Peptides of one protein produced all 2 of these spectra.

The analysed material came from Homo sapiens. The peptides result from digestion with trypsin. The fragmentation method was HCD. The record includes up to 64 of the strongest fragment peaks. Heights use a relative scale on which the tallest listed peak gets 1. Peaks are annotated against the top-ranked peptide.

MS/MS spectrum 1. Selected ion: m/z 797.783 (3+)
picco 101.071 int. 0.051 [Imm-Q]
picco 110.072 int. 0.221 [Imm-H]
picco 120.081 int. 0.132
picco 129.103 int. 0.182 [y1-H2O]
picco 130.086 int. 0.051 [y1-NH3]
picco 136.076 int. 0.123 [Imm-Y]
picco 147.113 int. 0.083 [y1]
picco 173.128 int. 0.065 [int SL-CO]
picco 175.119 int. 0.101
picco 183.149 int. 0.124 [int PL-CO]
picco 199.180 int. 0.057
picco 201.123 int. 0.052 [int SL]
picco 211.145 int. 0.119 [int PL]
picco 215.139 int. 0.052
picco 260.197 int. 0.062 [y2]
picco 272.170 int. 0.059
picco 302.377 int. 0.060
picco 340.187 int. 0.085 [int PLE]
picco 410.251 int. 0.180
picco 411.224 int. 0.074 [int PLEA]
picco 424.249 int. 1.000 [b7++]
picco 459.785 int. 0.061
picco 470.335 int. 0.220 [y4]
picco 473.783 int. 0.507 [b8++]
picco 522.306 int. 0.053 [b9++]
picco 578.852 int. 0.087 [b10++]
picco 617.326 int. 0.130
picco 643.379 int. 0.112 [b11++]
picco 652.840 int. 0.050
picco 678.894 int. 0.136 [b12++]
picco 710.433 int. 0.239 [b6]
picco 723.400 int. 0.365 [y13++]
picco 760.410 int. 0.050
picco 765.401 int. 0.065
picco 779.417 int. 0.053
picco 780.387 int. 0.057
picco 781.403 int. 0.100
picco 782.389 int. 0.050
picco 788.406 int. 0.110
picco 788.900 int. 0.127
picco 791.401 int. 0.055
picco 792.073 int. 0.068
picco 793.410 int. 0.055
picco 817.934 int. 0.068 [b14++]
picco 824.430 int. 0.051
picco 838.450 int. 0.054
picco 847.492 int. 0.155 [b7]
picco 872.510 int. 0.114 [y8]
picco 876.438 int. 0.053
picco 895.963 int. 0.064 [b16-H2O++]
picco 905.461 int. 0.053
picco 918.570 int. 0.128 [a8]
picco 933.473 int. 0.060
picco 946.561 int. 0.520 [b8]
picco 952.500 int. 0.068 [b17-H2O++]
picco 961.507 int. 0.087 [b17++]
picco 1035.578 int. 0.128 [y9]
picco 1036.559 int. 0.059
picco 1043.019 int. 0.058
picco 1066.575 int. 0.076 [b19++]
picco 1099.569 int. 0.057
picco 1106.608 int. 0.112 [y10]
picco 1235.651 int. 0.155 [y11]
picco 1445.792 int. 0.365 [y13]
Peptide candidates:
- LRNQVVHVPLEAYDSSLPLIK (prob. 99%)

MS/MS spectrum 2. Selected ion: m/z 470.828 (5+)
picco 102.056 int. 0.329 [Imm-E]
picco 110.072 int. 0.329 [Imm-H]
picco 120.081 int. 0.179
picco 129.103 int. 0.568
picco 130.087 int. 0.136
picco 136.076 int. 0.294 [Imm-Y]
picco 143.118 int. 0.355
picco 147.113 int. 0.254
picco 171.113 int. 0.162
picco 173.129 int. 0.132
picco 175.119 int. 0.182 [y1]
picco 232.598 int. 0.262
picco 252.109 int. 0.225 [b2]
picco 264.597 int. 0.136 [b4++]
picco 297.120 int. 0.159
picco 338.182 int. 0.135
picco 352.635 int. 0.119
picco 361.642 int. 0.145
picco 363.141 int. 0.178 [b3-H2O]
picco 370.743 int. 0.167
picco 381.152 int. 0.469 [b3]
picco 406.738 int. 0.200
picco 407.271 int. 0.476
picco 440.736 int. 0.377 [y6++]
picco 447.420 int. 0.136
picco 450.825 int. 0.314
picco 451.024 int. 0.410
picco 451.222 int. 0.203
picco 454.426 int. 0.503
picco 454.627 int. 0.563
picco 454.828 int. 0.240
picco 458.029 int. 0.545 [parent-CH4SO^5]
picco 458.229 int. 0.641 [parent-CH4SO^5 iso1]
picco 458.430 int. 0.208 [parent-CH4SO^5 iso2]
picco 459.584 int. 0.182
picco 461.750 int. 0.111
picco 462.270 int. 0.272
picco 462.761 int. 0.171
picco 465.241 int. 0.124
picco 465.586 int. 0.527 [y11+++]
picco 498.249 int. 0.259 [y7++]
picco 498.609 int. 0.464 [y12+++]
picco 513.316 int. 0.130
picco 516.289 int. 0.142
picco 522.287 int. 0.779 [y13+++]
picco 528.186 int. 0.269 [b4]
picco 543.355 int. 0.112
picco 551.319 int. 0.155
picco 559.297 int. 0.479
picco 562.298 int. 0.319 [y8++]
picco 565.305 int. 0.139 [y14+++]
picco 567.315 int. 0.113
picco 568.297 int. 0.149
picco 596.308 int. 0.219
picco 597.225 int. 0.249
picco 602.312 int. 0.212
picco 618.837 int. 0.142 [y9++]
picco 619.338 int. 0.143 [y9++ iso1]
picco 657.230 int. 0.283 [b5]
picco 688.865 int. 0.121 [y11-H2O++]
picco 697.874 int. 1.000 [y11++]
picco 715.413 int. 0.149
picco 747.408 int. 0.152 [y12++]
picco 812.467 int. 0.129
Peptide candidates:
- HNEM[Oxidation]EEAVGTIKDKYERER (prob. 99%)

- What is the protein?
  Serine/threonine-protein kinase MRCK beta (CDC42BPB, Q9Y5S2).